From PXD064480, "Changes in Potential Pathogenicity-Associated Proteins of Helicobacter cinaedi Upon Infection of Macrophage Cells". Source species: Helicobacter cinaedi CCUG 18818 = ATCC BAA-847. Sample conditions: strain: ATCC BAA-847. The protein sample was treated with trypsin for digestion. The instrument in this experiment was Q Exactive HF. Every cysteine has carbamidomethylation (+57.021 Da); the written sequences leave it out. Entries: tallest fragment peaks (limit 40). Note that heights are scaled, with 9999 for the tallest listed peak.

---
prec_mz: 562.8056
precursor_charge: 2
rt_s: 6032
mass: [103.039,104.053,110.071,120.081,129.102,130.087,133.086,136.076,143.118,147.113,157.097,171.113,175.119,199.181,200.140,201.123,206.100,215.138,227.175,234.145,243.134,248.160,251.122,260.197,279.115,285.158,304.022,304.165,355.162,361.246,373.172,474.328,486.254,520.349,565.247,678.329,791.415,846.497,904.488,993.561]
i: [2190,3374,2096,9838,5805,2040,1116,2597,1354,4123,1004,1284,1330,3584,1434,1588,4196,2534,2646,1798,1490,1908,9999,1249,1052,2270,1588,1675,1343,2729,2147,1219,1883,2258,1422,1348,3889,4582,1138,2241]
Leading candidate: MFGDSLILTK
Match probability: 99%
Modifications: none
Precursor mass error: +1.7 ppm
Matched intensity: 59%
Bond coverage: 6 of 9
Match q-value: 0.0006
Peak annotations: 147.113 -> y1 +K; 248.160 -> y2 +T; 361.246 -> y3 +L; 474.328 -> y4 +I; 846.497 -> y8; 993.561 -> y9 +F; 279.115 -> b2 +MF; 129.102 -> y1-18; 130.087 -> y1-17; 251.122 -> a2; 199.181 -> int LI-28; 201.123 -> int SL; 215.138 -> int LT; 227.175 -> int LI; 373.172 -> int GDSL; 104.053 -> imm(M); 120.081 -> imm(F)